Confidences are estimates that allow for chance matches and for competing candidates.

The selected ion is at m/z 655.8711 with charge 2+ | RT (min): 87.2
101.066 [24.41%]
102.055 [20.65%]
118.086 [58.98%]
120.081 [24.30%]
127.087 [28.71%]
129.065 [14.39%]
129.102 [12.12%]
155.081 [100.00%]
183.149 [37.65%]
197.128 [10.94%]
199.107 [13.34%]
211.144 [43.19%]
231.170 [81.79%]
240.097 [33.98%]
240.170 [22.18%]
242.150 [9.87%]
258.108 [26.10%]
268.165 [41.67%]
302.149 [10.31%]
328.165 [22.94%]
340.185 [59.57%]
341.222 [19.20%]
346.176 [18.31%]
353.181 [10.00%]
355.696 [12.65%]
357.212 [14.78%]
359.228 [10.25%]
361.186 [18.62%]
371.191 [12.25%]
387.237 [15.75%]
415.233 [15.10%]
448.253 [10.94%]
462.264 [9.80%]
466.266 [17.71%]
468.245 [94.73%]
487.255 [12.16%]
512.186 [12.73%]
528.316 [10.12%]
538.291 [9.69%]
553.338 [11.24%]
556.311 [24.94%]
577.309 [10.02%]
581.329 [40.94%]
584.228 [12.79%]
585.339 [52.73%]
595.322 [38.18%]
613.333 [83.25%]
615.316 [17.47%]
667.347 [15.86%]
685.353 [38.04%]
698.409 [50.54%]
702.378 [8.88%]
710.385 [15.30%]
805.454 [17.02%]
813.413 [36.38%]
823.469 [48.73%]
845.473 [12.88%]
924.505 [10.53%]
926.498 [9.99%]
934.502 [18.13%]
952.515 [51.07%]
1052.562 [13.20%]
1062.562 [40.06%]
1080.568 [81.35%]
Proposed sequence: GPLPTFPLEQLV
Estimated probability: 0.99
Other contenders: nothing close
Elemental formula: C63H99N13O17; Monoisotopic mass: 1309.7282 Da; Precursor mass error: -0.4 ppm; Backbone bonds with an ion: 9 of 11; Protein: Villin-1 (Vil1, Q62468); Taxon: Mus musculus; Observed mass: 1309.728 Da; Residues whose order the peaks leave open: G1-P2, P4-T5
Fragment matches:
101.066 [24.41%] = ?
102.055 [20.65%] = immonium E
118.086 [58.98%] = y1
120.081 [24.30%] = immonium F
127.087 [28.71%] = a2
129.065 [14.39%] = ?
129.102 [12.12%] = ?
155.081 [100.00%] = b2
183.149 [37.65%] = internal PL-CO
197.128 [10.94%] = ?
199.107 [13.34%] = internal PT
211.144 [43.19%] = internal PL
231.170 [81.79%] = y2
240.097 [33.98%] = internal EQ-H2O
240.170 [22.18%] = a3
242.150 [9.87%] = internal QL
258.108 [26.10%] = internal EQ
268.165 [41.67%] = b3
302.149 [10.31%] = ?
328.165 [22.94%] = internal PTF-H2O
340.185 [59.57%] = internal PLE
341.222 [19.20%] = ?
346.176 [18.31%] = internal PTF
353.181 [10.00%] = internal LEQ-H2O
355.696 [12.65%] = ?
357.212 [14.78%] = ?
359.228 [10.25%] = y3
361.186 [18.62%] = ?
371.191 [12.25%] = internal LEQ
387.237 [15.75%] = ?
415.233 [15.10%] = ?
448.253 [10.94%] = b5-H2O
462.264 [9.80%] = ?
466.266 [17.71%] = b5
468.245 [94.73%] = internal PLEQ
487.255 [12.16%] = internal FPLE
512.186 [12.73%] = ?
528.316 [10.12%] = ?
538.291 [9.69%] = ?
553.338 [11.24%] = ?
556.311 [24.94%] = internal PLPTF
577.309 [10.02%] = ?
581.329 [40.94%] = internal PLEQL
584.228 [12.79%] = ?
585.339 [52.73%] = a6
595.322 [38.18%] = b6-H2O
613.333 [83.25%] = b6
615.316 [17.47%] = ?
667.347 [15.86%] = ?
685.353 [38.04%] = internal PTFPLE
698.409 [50.54%] = y6
702.378 [8.88%] = ?
710.385 [15.30%] = b7
805.454 [17.02%] = b8-H2O
813.413 [36.38%] = ?
823.469 [48.73%] = b8
845.473 [12.88%] = y7
924.505 [10.53%] = ?
926.498 [9.99%] = ?
934.502 [18.13%] = b9-H2O
952.515 [51.07%] = b9
1052.562 [13.20%] = ?
1062.562 [40.06%] = b10-H2O
1080.568 [81.35%] = b10

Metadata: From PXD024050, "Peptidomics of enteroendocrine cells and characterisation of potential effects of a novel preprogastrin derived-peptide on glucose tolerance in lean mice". Sample source (organism): Mus musculus. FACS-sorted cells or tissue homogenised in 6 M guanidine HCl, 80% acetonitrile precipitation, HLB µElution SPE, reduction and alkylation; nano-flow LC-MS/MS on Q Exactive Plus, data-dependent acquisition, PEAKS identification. No protease was used to prepare these peptides.